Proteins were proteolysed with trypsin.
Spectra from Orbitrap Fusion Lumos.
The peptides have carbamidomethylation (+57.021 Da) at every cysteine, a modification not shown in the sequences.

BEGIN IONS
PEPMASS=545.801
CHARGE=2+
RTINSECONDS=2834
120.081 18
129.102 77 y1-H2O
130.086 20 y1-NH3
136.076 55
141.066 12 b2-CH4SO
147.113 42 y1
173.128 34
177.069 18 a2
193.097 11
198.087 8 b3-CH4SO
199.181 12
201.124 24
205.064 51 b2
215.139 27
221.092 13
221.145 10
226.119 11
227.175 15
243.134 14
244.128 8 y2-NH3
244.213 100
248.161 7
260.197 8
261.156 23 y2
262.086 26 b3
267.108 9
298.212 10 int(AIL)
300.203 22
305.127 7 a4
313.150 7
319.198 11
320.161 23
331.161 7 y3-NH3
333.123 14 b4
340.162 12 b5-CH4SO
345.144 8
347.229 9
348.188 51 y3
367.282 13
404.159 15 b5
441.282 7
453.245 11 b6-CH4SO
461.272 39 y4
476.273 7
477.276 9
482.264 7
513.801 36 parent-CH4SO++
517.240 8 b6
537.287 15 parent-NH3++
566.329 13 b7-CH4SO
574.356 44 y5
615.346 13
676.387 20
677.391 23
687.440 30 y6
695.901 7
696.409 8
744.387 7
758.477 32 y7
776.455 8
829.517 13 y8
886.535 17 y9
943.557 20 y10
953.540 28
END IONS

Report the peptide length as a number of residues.
The peptide has 11 residues.

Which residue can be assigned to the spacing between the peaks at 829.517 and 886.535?
Measured gap 57.018 versus residue mass 57.021: a match to glycine (G).

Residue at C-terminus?
Lysine, symbol K.

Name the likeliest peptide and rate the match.
M[+15.9949]GGAAILLSNK, probability 0.99

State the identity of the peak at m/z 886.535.
m/z 886.535 is labelled y9, which refers to the last 9 residues (GAAILLSNK), charge 1+.